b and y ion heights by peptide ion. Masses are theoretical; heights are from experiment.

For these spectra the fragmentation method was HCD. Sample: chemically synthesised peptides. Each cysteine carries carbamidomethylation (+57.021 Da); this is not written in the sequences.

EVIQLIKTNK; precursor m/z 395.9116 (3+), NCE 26
147.113 14 y1
229.118 3 b2
245.653 6 y4²⁺
261.156 2 y2
302.195 10 y5²⁺
358.737 32 y6²⁺
362.203 18 y3
422.766 72 y7²⁺
479.308 100 y8²⁺
490.298 27 y4
528.842 4 y9²⁺
603.382 27 y5
716.466 52 y6
844.525 10 y7

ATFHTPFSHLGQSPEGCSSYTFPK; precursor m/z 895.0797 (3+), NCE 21
244.166 12 y2
391.234 2 y3
457.219 5 b4
513.743 5 b9²⁺
558.267 12 b5
570.285 7 b10²⁺
598.796 3 b11²⁺
636.782 8 y11²⁺
662.825 11 b12²⁺
680.298 4 y12²⁺
706.341 22 b13²⁺
802.388 2 b7
819.389 6 b15²⁺
829.380 7 y15²⁺
847.900 2 b16²⁺
889.420 100 b8
897.909 2 y16²⁺
927.915 3 b17²⁺
941.425 1 y17²⁺
971.431 1 b18²⁺
1014.947 1 b19²⁺
1014.960 1 y18²⁺
1026.479 3 b9
1046.461 2 y9
1063.486 18 y19²⁺
1114.010 11 y20²⁺
1139.563 1 b10
1147.003 3 b21²⁺
1182.539 2 y21²⁺
1220.537 5 b22²⁺
1272.557 12 y11
1359.589 6 y12
1411.675 1 b13
1544.669 4 y14

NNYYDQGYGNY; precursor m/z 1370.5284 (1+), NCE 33
229.093 89 b2
296.124 10 y2
353.146 7 y3
392.156 100 b3
555.220 17 b4
670.247 6 b5
798.305 5 b6
855.327 8 b7

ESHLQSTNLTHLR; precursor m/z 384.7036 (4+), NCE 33
175.119 53 y1
213.135 21 y3²⁺
217.082 3 b2
263.658 22 y4²⁺
288.203 42 y2
298.145 4 b5²⁺
320.200 15 y5²⁺
354.141 7 b3
377.222 11 y6²⁺
425.262 73 y3
427.746 5 y7²⁺
449.207 53 b8²⁺
505.749 2 b9²⁺
526.310 100 y4
639.394 29 y5
753.437 22 y6
854.484 2 y7
941.516 2 y8

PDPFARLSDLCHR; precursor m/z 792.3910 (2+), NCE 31
175.119 6 y1
213.087 1 b2
312.178 1 y2
528.772 1 y8²⁺
564.291 1 y9²⁺
585.293 11 y4
684.346 1 b6
686.351 100 y11²⁺
705.335 1 b12²⁺
900.436 1 y7
999.489 4 b9
1409.663 1 b12